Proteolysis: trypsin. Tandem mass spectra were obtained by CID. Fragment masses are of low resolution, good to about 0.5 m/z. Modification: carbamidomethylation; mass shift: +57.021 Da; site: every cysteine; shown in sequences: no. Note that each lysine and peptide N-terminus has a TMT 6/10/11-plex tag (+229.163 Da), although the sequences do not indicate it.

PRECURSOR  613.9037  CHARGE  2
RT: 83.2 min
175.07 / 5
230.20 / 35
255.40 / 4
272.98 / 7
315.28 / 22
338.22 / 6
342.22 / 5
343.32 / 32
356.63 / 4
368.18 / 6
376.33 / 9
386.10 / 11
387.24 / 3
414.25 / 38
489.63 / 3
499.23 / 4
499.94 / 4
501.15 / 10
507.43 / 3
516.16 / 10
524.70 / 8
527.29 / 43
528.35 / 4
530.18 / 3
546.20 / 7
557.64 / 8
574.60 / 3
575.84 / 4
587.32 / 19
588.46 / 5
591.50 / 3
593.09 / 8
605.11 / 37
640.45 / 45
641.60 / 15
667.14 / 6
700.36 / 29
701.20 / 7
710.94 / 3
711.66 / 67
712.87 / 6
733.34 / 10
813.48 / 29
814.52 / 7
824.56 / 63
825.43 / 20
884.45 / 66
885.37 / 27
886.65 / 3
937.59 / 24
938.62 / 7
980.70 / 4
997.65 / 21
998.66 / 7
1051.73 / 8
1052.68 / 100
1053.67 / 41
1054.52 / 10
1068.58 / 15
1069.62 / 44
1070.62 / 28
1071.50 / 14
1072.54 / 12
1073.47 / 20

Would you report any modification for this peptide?
No reportable modification.

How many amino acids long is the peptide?
9 residues long.

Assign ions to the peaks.
y1	175.07
y4	516.16
y5	587.32
y6	700.36
y7	813.48
y8	884.45
b1	343.32
b2	414.25
b3	527.29
b4	640.45
b6	824.56
b7	937.59
b8	1052.68
a1	315.28
y3-NH3 or a2	386.10
precursor-H2O 2+	605.11
b3 isotope	528.35
y5 isotope	588.46
b4 isotope	641.60
y6 isotope	701.20
y7 isotope	814.52
b6 isotope	825.43
y8 isotope	885.37
b7 isotope	938.62
b8 isotope	1053.67

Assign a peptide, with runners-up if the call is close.
LALLALLDR (high, 99%)

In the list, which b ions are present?
b1, b2, b3, b4, b6, b7 and b8.

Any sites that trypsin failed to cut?
Missed cleavages: none.